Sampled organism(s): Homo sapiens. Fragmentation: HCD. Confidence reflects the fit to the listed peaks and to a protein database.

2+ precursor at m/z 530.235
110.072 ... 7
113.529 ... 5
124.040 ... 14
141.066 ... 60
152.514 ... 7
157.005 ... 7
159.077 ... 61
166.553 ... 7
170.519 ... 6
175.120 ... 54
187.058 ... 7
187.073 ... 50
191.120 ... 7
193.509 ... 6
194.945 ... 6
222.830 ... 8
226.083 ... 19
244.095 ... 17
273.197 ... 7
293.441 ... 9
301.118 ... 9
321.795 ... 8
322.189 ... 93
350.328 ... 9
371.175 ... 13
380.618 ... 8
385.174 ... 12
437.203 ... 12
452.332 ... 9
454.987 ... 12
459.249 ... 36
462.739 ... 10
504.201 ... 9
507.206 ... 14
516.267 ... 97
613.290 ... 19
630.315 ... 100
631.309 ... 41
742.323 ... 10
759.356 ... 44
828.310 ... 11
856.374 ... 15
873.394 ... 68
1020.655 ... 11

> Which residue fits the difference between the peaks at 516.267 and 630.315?
The difference is 114.048, which corresponds to asparagine (N), residue mass 114.043.

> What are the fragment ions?
| m/z | ion |
|---|---|
| 110.072 | Imm-H |
| 159.077 | a2 |
| 175.120 | y1 |
| 187.073 | b2 |
| 226.083 | internal EN-H2O |
| 244.095 | internal EN |
| 301.118 | b3 |
| 322.189 | y2 |
| 371.175 | y6-H2O++ |
| 437.203 | y7++ |
| 459.249 | y3 |
| 516.267 | y4 |
| 613.290 | y5-NH3 |
| 630.315 | y5 |
| 742.323 | y6-NH3 |
| 759.356 | y6 |
| 856.374 | y7-NH3 |
| 873.394 | y7 |

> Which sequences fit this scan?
{"GENENGHFR": 0.99}